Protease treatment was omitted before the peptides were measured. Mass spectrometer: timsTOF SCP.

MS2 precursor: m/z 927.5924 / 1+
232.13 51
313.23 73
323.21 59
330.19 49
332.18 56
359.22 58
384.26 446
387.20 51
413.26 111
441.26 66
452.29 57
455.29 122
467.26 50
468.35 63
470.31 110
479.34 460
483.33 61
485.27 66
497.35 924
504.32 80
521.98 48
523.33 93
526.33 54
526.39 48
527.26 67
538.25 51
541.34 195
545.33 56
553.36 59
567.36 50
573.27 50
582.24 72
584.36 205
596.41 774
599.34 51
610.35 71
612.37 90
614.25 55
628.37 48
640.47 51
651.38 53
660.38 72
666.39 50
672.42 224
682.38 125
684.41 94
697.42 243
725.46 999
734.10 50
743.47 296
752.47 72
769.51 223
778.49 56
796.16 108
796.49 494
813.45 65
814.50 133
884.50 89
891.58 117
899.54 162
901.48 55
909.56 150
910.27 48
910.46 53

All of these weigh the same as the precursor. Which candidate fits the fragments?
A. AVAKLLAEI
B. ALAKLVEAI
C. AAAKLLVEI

Choice B, ALAKLVEAI. Matches among the b and y ions: 4 for A, 8 for B and 2 for C.

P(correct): 99%
Ion assignments: {"y3": 332.18, "y6": 672.42, "y7": 743.47, "b4": 384.26, "b5": 497.35, "b6": 596.41, "b7": 725.46, "b8": 796.49, "y5-18": 526.33, "b5-18": 479.34, "b8-18": 778.49, "internal-LAK": 313.23}